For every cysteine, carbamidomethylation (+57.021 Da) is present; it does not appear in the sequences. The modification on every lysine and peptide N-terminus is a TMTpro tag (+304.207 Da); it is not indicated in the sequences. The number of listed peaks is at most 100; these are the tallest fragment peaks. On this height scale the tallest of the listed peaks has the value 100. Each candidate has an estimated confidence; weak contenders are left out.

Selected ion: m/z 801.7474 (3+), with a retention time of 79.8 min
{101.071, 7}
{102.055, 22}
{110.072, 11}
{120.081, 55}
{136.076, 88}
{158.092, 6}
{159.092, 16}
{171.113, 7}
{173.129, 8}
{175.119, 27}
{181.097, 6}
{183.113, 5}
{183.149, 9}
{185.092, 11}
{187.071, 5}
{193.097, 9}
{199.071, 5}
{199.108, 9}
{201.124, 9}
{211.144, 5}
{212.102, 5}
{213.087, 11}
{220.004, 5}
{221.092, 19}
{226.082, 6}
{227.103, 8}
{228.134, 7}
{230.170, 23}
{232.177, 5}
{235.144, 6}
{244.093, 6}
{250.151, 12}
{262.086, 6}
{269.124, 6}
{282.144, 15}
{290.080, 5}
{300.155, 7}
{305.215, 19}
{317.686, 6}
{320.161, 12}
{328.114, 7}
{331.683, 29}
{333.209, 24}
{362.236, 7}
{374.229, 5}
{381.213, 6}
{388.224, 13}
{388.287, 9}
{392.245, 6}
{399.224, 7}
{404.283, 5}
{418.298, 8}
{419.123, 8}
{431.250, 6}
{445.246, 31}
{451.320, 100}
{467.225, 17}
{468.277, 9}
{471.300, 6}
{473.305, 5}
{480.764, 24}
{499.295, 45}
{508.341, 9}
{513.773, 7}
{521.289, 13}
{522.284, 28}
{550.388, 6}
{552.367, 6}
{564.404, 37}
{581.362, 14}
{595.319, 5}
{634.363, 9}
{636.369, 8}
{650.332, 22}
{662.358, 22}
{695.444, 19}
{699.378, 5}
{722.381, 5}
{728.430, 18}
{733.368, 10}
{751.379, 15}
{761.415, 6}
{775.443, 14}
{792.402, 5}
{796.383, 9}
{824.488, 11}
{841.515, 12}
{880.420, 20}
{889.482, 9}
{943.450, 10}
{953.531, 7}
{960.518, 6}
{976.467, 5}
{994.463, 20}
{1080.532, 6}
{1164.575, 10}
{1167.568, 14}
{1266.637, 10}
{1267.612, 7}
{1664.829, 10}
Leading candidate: GHYLNATAGTCEEMIK
Confidence: toss-up
Other contenders: GHYLNATAGTCEEMLK - toss-up
Leucine and isoleucine cannot be told apart here.
Precursor neutral mass: 2402.220 Da
Identified fragments, taking the likeliest candidate: y1 (451.320), y2 (564.404), y3 (695.444), y4 (824.488), y5 (953.531), b1 (362.236), b2 (499.295), b2²⁺ (250.151), b3 (662.358), b3²⁺ (331.683), b4 (775.443), b4²⁺ (388.224), b5 (889.482), b5²⁺ (445.246), b6 (960.518), b6²⁺ (480.764), b9²⁺ (595.319), b7-H2O²⁺ (522.284), a2 (471.300), a3 (634.363), int CEE (419.123), imm(E) (102.055), imm(H) (110.072), imm(Y) (136.076), intact tag (305.215)

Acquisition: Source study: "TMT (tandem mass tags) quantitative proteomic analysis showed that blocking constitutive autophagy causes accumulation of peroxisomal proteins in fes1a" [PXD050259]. Sampled organism(s): Arabidopsis thaliana. Experimental condition: material: seedlings; medium: MS solid medium. Protease used: trypsin. Instrument: Q Exactive HF (fragmentation by HCD).